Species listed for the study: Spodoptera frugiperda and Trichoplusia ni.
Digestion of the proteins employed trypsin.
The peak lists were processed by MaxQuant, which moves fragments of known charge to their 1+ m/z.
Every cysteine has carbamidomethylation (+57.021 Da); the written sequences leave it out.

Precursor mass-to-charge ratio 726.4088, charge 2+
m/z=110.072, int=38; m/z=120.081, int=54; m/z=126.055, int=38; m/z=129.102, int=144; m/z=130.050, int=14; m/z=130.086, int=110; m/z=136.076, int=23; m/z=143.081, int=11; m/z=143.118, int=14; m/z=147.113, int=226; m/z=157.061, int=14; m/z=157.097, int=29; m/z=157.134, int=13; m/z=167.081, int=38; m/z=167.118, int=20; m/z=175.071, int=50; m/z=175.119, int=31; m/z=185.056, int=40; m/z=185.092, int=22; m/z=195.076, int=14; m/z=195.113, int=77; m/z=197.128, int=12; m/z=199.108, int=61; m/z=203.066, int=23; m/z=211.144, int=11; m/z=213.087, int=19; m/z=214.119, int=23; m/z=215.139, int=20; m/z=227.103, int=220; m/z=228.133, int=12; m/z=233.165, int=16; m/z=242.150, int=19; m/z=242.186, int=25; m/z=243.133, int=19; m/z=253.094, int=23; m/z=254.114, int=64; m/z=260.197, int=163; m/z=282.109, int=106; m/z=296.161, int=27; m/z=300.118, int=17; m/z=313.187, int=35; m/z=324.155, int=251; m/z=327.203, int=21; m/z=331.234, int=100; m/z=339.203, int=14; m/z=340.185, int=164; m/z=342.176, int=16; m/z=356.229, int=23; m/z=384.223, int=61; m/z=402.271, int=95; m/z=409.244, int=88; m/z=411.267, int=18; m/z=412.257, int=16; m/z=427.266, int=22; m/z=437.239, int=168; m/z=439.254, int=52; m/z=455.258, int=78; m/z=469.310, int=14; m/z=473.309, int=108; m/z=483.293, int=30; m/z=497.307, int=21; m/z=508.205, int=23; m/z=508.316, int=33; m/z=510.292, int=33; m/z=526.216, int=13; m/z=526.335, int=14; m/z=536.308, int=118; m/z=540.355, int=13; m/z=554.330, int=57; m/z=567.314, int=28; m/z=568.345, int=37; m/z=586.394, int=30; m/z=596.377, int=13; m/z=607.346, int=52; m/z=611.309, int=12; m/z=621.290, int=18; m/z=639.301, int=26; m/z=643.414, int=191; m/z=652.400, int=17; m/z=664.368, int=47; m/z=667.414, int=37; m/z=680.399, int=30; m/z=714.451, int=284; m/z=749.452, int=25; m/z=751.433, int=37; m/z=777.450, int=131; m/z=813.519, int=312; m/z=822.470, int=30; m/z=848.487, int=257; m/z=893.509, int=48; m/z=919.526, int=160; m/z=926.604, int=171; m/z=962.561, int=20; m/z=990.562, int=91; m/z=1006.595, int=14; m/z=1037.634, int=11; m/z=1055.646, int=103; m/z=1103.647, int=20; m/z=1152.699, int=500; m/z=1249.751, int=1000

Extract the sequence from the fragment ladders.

Since the precursor at m/z 726.4088 has charge 2+, its neutral mass is 1450.803 Da.

y fragments, read from the C-terminus, starting with one water and one proton (19.018):
y1 147.113: +128.095 = K
y2 260.197: +113.084 = L/I
y3 331.234: +71.037 = A
y4 402.271: +71.037 = A
y5 473.309: +71.038 = A
y6 586.394: +113.085 = L/I
y7 643.414: +57.020 = G
y8 714.451: +71.037 = A
y9 813.519: +99.068 = V
y10 926.604: +113.085 = L/I
y11 1055.646: +129.042 = E
y12 1152.699: +97.053 = P
y13 1249.751: +97.052 = P
Delta mass, final y ion to intact peptide (MH+): 202.06 = tentatively A + M, or D + S, order unknown

b ladder from the N-terminus, baseline proton = 1.007:
b2 203.066: +202.059 = tentatively A + M, or D + S, order unknown
b3 300.118: +97.052 = P
b5 526.216: +226.098 = tentatively E + P, order unknown
b6 639.301: +113.085 = L/I

Together the steps give [202.059 Da]PPELVAGLAAALK, with each open stretch written as its mass. Mass does not tell L from I, so L stands for either.

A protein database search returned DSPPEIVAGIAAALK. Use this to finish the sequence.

DS accounts for the 202.059 gap (calc. 202.059).
Total: 1450.803 Da calculated, 1450.803 Da from the precursor.

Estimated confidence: confident, 99%
Peak identities: y1 = 147.11, y2 = 260.20, y3 = 331.23, y4 = 402.27, y5 = 473.31, y6 = 586.39, y7 = 643.41, y8 = 714.45, y9 = 813.52, y10 = 926.60, y11 = 1055.65, y12 = 1152.70, y13 = 1249.75, b2 = 203.07, b3 = 300.12, b5 = 526.22, b6 = 639.30, y1-H2O = 129.10, y1-NH3 = 130.09, y2-H2O = 242.19, y11-H2O = 1037.63, y12-NH3++ = 568.35, b2-H2O = 185.06, b3-H2O = 282.11, b5-H2O = 508.21, b6-H2O = 621.29, a2 = 175.07, int(AA) = 143.08, int(SP-CO) = 157.10, int(SP-H2O) = 167.08, int(PP-CO) = 167.12, int(SP) = 185.09, int(PP) = 195.11, int(PE-CO) = 199.11, int(AAA) = 214.12, int(EI-CO) = 215.14, int(PE) = 227.10, int(VAG) = 228.13, int(AGI) = 242.15, int(EI) = 243.13, int(AGIA) = 313.19, int(PPE) = 324.16, int(IAAA) = 327.20, int(PEI) = 340.19, int(PPEI) = 437.24, int(PEIV) = 439.25, int(PEIVA) = 510.29, int(PPEIV) = 536.31, int(PEIVAG) = 567.31, int(PPEIVA) = 607.35